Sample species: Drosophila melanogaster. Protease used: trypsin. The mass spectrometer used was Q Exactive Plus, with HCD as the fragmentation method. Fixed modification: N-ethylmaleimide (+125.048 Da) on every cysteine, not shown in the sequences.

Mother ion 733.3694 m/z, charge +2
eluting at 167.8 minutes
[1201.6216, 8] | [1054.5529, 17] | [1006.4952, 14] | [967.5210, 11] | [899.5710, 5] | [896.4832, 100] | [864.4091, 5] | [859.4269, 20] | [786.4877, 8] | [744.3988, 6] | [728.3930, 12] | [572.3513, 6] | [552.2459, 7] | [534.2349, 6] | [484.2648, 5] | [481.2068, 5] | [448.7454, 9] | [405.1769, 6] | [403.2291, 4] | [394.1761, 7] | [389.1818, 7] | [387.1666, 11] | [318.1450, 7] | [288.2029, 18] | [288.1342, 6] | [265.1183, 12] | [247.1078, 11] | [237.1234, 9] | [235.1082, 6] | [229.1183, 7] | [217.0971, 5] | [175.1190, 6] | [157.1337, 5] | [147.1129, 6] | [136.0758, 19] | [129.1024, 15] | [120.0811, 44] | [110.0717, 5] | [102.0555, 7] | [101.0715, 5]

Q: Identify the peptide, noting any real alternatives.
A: YTFSAPAPLDDLR, 99%

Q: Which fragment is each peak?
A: y8 at 896.4832, immonium F at 120.0811, immonium Y at 136.0758, y2 at 288.2029, y10 at 1054.5529, y6 at 728.3930, b2 at 265.1183, y9 at 967.5210, b2-H2O at 247.1078, y8^2+ at 448.7454, a2 at 237.1234, y11 at 1201.6216, b3-H2O at 394.1761, b5-H2O at 552.2459, LD internal at 229.1183, y1 at 175.1190, FS internal at 235.1082, FS-H2O internal at 217.0971, y9^2+ at 484.2648, b4-H2O at 481.2068, y3 at 403.2291